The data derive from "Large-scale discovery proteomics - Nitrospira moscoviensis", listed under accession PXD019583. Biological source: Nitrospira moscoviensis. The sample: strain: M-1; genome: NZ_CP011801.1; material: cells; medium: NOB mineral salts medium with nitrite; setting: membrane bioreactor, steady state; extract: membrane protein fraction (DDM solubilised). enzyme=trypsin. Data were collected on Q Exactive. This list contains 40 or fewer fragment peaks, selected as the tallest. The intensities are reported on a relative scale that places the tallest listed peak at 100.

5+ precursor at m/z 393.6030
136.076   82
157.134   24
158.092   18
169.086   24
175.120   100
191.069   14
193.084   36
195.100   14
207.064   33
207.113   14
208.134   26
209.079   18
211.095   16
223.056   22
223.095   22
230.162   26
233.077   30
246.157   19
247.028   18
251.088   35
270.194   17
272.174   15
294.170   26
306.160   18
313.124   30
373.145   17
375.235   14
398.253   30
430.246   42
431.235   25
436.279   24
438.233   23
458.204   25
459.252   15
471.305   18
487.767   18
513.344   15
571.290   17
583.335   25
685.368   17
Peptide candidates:
1. HSNQVRHMVGNRIEMR (90%)
Molecular formula: C79H134N32O23S2
Theoretical neutral mass: 1962.9741 Da
Precursor mass error: +2.3 ppm
Share of listed intensity explained: 17%
Protein: Alginate export domain-containing protein (NITMOv2_4425, A0A0K2GIM6)
Location: 338-353
Order not fixed by the main ion series: H1-M8, G10-E14
Assignments: {"y1+": 175.120, "y2+": 306.160, "y7++": 438.233, "y8++": 487.767, "y1-NH3+": 158.092}